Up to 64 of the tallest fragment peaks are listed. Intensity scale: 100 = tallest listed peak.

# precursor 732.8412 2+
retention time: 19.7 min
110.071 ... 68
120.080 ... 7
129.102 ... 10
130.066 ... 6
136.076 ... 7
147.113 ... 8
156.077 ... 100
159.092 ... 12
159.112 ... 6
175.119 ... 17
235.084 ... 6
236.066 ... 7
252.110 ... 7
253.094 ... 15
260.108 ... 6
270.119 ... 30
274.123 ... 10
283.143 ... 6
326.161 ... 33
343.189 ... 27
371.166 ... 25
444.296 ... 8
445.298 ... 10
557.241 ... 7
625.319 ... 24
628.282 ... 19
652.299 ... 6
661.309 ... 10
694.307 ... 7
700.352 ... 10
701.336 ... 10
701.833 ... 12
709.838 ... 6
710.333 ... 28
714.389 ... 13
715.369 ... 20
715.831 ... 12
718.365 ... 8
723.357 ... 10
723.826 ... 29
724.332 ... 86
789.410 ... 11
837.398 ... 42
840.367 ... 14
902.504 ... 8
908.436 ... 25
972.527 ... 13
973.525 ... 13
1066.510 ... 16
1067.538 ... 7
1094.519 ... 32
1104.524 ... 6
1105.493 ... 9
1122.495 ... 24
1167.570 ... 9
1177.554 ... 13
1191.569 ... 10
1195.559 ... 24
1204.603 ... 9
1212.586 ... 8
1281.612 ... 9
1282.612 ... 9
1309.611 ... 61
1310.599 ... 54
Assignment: WRPGQPDAWTNH
Certainty: 0.99
Other contenders: none
Modified residues: none
Chemical formula: C66H89N21O18
Theoretical neutral mass: 1463.6694 Da
Error: -1.1 ppm
Bonds covered: 7 of 11
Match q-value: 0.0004
Stretches of unproven order: W1-R2, P3-Q5, P6-D7
Fragment ions: {"imm. H": 110.071, "y1": 156.077, "imm. W": 159.092, "y2-H2O": 252.110, "y2-NH3": 253.094, "y2": 270.119, "b2-NH3": 326.161, "b2": 343.189, "y3": 371.166, "y4": 557.241, "b5": 625.319, "y5": 628.282, "p-H2O++": 723.826, "p-NH3++": 724.332, "b7": 837.398, "y7": 840.367, "b8": 908.436, "b9": 1094.519, "y10": 1122.495, "a10": 1167.570, "b10-H2O": 1177.554, "b10": 1195.559, "a11": 1281.612, "a11 isotope": 1282.612, "b11": 1309.611}

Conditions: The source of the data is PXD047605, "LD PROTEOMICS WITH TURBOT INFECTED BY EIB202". This one is from Scophthalmus maximus. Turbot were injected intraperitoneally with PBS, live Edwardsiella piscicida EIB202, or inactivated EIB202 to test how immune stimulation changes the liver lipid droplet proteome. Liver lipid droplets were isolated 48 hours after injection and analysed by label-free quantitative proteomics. Recorded for this sample: material: liver lipid droplets; time: 48 hours post-injection; treatment: PBS injection (control). Cleaved with trypsin. The mass spectrometer used was Q Exactive HF, with HCD as the fragmentation method.